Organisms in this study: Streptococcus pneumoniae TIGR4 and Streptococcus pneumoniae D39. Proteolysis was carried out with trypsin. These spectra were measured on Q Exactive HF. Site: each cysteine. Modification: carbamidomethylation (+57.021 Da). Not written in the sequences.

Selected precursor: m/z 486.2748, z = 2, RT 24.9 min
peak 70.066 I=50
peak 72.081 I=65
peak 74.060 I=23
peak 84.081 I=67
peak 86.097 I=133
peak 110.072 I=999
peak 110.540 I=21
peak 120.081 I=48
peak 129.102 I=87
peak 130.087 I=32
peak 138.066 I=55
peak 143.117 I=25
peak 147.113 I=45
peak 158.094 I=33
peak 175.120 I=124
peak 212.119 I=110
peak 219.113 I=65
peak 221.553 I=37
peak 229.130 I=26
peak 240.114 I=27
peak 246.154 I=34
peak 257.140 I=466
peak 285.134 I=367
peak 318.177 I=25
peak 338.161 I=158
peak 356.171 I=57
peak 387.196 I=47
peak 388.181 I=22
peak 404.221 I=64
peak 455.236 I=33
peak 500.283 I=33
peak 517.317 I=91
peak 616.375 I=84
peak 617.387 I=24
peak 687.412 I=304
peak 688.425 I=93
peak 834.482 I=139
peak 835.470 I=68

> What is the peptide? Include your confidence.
{"HFAVIGTAR": 0.99}

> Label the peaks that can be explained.
175.120 is y1 | 246.154 is y2 | 404.221 is y4 | 517.317 is y5 | 616.375 is y6 | 687.412 is y7 | 834.482 is y8 | 285.134 is b2 | 356.171 is b3 | 455.236 is b4 | 158.094 is y1-NH3 | 229.130 is y2-NH3 | 387.196 is y4-NH3 | 500.283 is y5-NH3 | 338.161 is b3-H2O | 257.140 is a2 | 219.113 is FA internal | 72.081 is Imm-V | 74.060 is Imm-T | 86.097 is Imm-L/I | 110.072 is Imm-H | 120.081 is Imm-F

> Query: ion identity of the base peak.
You are looking at Imm-H at m/z 110.072, which corresponds to the immonium ion of histidine.

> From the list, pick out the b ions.
b2, b3 and b4.

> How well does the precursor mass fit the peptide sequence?
That is an error of +0.2 ppm, since the calculated m/z is 486.2747.

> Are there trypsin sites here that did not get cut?
None were missed.